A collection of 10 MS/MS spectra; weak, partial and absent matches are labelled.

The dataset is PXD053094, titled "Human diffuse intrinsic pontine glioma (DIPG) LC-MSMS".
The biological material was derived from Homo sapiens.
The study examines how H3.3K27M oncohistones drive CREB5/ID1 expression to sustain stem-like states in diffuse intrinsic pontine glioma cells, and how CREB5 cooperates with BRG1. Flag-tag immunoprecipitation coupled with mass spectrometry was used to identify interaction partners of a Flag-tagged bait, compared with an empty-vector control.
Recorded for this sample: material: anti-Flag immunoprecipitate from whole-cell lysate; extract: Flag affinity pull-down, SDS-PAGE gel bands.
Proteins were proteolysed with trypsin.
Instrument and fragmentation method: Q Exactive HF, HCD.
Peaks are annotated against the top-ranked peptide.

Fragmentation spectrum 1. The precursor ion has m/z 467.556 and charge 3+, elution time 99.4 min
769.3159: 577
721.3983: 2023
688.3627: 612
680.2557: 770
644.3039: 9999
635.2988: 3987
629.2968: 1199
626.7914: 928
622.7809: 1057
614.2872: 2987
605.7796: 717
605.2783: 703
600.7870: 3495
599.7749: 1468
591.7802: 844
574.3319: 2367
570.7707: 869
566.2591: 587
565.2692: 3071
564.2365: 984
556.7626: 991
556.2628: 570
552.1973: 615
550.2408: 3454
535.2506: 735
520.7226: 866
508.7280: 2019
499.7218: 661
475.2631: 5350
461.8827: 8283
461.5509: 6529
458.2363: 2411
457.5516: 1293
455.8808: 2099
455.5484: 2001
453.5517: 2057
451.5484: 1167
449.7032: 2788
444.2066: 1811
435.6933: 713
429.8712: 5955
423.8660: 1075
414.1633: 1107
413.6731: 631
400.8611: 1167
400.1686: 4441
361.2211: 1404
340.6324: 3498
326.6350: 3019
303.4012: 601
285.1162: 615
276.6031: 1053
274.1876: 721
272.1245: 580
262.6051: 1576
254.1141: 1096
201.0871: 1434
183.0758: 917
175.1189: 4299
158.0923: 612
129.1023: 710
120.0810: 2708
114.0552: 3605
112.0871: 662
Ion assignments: 175.12 y1 +R | 274.19 y2 +V | 361.22 y3 +S | 475.26 y4 +N | 574.33 y5 +V | 721.40 y6 +F | 158.09 y1-NH3 | 458.24 y4-NH3 | 461.55 precursor-H2O^3 | 461.88 precursor-NH3^3 | 112.09 R-NH3 immonium | 120.08 F immonium
Candidate: AS(ph)ALEQFVNSVR 85% / anything else 15%
Monoisotopic mass: 1399.6497 Da
Explained intensity: 29%
Bonds covered: 6 of 11
Measured neutral mass: 1399.646 Da

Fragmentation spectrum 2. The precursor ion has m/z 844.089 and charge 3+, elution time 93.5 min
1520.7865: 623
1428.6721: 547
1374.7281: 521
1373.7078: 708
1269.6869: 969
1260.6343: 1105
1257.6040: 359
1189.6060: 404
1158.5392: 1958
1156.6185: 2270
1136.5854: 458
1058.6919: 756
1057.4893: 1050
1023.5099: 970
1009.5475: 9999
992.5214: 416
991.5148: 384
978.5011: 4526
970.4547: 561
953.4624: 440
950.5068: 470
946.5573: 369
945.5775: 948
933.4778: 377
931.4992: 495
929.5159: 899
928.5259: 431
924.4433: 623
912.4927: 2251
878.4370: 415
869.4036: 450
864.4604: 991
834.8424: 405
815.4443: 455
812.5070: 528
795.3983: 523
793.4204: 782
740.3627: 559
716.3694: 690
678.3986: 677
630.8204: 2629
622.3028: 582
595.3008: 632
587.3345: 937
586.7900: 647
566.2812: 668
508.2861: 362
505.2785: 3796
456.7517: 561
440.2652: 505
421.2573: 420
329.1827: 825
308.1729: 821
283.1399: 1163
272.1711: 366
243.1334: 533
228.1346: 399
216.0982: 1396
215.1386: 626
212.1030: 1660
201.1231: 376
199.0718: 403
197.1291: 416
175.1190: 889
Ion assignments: 740.36 y6 | 869.40 y7 +E | 970.45 y8 +T | 1057.49 y9 +S | 1158.54 y10 +T | 1257.60 y11 +V | 1428.67 y13 +GN | 216.10 b2 +SQ | 329.18 b3 +L | 199.07 b2-NH3
Candidate: SQLFVEGLVQGNVTSTESMDFLK selected as M+1 65% / SQLFVEGLVQ(deam)GNVTSTESMDFLK 20% / anything else 15%
Either deamidation, or the instrument picked a heavier isotope.
Measured neutral mass: 2529.245 Da (M+1 peak)

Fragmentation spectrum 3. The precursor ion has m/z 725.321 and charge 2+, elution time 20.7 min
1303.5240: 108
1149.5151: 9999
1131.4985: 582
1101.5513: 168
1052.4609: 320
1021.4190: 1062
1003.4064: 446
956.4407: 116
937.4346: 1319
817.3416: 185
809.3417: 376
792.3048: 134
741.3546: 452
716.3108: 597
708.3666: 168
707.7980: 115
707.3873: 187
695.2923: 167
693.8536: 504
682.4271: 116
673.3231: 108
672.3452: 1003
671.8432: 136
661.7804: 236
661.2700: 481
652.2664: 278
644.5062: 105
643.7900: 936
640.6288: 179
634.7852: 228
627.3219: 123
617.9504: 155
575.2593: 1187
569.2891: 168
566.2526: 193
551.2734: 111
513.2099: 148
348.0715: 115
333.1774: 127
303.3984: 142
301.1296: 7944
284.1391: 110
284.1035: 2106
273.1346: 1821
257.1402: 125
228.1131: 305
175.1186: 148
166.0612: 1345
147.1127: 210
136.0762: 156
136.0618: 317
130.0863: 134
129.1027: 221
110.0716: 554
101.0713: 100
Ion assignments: 147.11 y1 +K | 333.18 y3 +GE | 695.29 y6 +PNE(na) | 809.34 y7 +N | 937.43 y8 +K | 1052.46 y9 +D | 1149.52 y10 +P | 575.26 y10^2 | 643.79 y11^2 +H | 301.13 b2 +YH | 513.21 b4 +PD | 1303.52 b11 | 652.27 b11^2 | 129.10 y1-H2O | 130.09 y1-NH3 | 792.30 y7-NH3 | 1131.50 y10-H2O | 566.25 y10-H2O^2 | 634.79 y11-H2O^2 | 273.13 a2 | 716.31 precursor-H2O^2 | 110.07 H immonium | 136.08 Y immonium
Candidate: YHPDKNPNEGEK and a sodium ion in place of a proton (+21.982 Da), position not fixed by the fragments 90%
Measured neutral mass: 1448.627 Da

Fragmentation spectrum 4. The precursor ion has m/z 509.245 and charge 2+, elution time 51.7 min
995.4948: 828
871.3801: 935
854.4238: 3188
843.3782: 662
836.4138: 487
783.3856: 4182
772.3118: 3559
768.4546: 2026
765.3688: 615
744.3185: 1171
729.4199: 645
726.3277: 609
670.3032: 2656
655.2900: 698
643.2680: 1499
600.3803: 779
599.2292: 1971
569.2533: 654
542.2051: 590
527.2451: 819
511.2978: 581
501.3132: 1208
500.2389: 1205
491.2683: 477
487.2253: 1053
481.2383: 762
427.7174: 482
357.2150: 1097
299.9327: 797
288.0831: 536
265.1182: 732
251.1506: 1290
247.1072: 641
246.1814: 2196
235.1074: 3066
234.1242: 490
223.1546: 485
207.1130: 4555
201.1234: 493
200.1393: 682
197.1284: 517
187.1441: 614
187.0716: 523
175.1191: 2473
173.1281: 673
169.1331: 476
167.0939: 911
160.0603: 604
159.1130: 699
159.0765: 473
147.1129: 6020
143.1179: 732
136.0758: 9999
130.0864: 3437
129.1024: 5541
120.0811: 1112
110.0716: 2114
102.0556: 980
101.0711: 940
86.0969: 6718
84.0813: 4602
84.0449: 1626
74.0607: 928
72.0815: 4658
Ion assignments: 147.11 y1 +K | 246.18 y2 +V | 569.25 y5 +GD(na)E | 670.30 y6 +T | 783.39 y7 +L | 854.42 y8 +A | 427.72 y8^2 | 235.11 b2 +YA | 643.27 b6 | 772.31 b7 +E | 871.38 b8 +V | 129.10 y1-H2O | 130.09 y1-NH3 | 357.22 y3-H2O | 765.37 y7-H2O | 836.41 y8-H2O | 207.11 a2 | 744.32 a7 | 500.24 precursor-H2O^2 | 159.08 TG internal | 72.08 V immonium | 74.06 T immonium | 84.04 E-H2O immonium | 84.08 K-NH3 immonium | 86.10 L/I immonium | 102.06 E immonium | 136.08 Y immonium
Candidate: YALTGDEVK plus a sodium ion in place of a proton (+21.982 Da), site not determined 90%
Measured neutral mass: 1016.475 Da

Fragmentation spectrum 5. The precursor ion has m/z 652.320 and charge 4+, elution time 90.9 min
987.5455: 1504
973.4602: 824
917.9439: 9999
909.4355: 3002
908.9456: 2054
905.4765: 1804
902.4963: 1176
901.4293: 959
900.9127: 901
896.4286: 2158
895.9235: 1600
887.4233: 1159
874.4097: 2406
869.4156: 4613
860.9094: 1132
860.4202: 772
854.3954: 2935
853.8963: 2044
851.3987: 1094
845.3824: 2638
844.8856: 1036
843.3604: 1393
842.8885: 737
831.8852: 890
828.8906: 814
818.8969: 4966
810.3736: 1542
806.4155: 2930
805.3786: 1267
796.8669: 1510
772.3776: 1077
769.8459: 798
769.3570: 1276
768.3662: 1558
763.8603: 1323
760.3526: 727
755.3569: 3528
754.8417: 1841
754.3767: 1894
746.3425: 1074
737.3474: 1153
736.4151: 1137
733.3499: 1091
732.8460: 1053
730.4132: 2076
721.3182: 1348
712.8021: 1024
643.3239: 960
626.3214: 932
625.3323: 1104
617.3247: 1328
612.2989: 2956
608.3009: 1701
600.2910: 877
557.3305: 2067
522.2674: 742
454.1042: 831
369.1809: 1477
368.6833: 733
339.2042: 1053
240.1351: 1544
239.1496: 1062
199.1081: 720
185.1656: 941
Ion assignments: -
Candidate: unassigned
Measured neutral mass: 2605.251 Da

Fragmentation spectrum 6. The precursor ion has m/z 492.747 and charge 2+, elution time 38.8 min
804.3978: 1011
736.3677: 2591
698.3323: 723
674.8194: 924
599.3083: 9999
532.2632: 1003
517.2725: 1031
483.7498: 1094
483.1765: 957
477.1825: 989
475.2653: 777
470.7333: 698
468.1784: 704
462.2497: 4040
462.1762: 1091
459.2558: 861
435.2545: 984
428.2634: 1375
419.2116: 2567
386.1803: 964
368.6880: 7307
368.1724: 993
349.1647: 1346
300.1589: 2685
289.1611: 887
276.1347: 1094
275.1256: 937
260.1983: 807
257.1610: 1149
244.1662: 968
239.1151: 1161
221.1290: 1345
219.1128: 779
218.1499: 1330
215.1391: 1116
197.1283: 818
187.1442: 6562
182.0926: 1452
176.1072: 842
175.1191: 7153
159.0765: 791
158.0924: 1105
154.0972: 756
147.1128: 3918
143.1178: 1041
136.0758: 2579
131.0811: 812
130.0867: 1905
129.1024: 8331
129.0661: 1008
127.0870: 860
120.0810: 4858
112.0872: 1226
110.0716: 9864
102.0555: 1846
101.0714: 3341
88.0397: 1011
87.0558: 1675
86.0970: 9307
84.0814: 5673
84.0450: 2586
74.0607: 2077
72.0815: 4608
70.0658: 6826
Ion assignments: 175.12 y1 +R | 349.16 y2 +C(pam) | 462.25 y3 +L | 599.31 y4 +H | 300.16 y4^2 | 736.37 y5 +H | 368.69 y5^2 | 419.21 y6^2 +T | 386.18 b3 +FTH | 158.09 y1-NH3 | 368.17 b3-H2O | 221.13 a2 | 239.12 TH internal | 275.13 HH internal | 74.06 T immonium | 86.10 L/I immonium | 110.07 H immonium | 112.09 R-NH3 immonium | 120.08 F immonium
Candidate: FTHHLC(pam)R 99%
Monoisotopic mass: 983.4760 Da
Explained intensity: 47%
Bonds covered: 6 of 6
Measured neutral mass: 983.479 Da
Specificity: one end was not made by the enzyme

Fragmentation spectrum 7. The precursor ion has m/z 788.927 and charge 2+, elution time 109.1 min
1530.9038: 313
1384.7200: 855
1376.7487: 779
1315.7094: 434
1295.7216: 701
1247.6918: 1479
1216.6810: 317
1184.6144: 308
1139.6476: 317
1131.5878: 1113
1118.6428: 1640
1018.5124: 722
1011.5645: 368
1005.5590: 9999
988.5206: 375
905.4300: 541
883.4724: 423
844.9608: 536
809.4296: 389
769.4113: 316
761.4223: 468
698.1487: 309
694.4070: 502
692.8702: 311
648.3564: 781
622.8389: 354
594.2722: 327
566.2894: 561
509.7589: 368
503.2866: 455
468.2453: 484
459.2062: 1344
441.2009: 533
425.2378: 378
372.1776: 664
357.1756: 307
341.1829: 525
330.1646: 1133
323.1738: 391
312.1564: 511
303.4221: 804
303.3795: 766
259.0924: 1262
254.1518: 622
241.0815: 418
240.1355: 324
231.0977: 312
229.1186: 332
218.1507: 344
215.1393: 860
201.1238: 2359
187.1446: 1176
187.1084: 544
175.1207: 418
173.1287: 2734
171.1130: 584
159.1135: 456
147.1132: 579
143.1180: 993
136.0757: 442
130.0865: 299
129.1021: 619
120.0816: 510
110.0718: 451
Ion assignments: 809.43 y8 | 1005.56 y10 +PV | 1118.64 y11 +L | 1247.69 y12 +E | 1376.75 y13 +E | 201.12 b2 +SL | 330.16 b3 +E | 459.21 b4 +E | 905.43 b8 | 1018.51 b9 +I | 1131.59 b10 +I | 1315.71 b12 +LA | 312.16 b3-H2O | 441.20 b4-H2O | 1384.72 b13-H2O | 173.13 a2 | 159.11 SV-CO internal | 187.11 SV internal | 231.10 EE-CO internal | 241.08 EE-H2O internal | 259.09 EE internal | 372.18 LEE internal
Candidate: SLEELPVDIILASVG, carrying a sodium ion in place of a proton (+21.982 Da) at an undetermined site 90%
Measured neutral mass: 1575.839 Da

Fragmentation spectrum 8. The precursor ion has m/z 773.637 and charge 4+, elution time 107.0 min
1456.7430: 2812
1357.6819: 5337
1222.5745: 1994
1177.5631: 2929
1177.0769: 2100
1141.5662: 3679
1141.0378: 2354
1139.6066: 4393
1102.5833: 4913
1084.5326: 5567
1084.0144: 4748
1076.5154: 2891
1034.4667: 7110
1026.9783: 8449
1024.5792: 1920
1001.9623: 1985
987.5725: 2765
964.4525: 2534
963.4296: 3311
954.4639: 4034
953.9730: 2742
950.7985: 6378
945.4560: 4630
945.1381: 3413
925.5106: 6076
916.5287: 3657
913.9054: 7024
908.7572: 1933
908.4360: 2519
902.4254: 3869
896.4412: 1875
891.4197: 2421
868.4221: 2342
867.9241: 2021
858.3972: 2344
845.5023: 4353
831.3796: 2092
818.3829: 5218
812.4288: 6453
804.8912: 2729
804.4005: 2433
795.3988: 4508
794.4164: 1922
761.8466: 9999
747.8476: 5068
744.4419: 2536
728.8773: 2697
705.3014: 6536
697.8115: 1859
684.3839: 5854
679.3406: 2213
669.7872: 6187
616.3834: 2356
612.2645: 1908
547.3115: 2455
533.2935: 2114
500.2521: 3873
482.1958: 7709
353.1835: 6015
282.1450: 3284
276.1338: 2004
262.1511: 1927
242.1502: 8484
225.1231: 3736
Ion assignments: -
Candidate: unidentified
Measured neutral mass: 3090.519 Da

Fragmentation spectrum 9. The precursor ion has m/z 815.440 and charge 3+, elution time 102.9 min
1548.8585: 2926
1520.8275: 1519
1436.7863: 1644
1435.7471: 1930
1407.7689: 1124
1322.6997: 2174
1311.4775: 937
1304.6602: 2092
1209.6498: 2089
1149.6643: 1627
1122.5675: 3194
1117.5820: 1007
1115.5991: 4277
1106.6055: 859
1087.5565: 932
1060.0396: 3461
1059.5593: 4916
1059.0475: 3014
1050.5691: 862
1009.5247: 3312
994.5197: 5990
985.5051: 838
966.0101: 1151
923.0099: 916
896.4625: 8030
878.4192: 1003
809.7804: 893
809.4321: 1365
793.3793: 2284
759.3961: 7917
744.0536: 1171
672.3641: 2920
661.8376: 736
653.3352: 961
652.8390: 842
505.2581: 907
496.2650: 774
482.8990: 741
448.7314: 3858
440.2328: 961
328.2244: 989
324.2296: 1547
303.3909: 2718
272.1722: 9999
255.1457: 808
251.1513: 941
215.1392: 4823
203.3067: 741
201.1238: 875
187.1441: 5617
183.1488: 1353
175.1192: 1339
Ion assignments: 175.12 y1 +R | 272.17 y2 +P | 672.36 y6 | 759.40 y7 +S | 896.46 y8 +H | 448.73 y8^2 | 1009.52 y9 +I | 1209.65 y11 +SI | 966.01 y18^2 | 994.52 y19^2 +G | 1059.05 y20^2 +E | 1115.60 y21^2 +L | 215.14 b2 +TL | 328.22 b3 +L | 1122.57 b11 | 1322.70 b13 +IS | 1435.75 b14 +I | 1548.86 b15 +I | 255.15 y2-NH3 | 496.27 y9-H2O^2 | 985.51 y19-H2O^2 | 1304.66 b13-H2O | 187.14 a2 | 1407.77 a14 | 809.43 precursor-H2O^3 | 201.12 SI internal | 251.15 IH internal
Candidate: TLLEGSGLESIISIIHSSLAEPR + a sodium ion in place of a proton (+21.982 Da) (site open) 90%
Measured neutral mass: 2443.298 Da

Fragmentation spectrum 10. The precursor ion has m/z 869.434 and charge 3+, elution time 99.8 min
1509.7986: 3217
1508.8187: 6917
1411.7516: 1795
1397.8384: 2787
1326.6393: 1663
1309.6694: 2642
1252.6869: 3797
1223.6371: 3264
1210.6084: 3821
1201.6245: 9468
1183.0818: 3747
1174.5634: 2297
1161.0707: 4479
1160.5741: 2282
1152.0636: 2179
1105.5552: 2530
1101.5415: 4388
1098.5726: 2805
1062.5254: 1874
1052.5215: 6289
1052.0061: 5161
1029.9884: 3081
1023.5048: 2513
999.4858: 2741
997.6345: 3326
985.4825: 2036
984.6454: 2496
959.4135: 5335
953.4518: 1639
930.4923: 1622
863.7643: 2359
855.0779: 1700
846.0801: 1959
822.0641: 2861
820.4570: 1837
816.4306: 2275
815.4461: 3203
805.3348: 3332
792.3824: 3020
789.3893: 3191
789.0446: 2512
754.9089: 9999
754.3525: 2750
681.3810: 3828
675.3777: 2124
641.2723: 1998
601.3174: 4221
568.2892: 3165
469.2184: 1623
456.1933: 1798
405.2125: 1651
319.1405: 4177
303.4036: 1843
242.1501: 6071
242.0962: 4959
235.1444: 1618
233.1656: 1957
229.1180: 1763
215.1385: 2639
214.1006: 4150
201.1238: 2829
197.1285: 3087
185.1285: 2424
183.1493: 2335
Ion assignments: 1023.50 y16^2 | 1052.01 y17^2 +G | 1101.54 y18^2 +V | 1183.08 y19^2 +Y | 242.15 b3 +AAV | 405.21 b4 +Y | 1174.56 y19-NH3^2 | 863.76 precursor-NH3^3
Candidate: AAVYVGSFSWWTTDQQLIQVIR plus a potassium ion in place of a proton (+37.956 Da), site not determined 30% / anything else 70%
Measured neutral mass: 2605.280 Da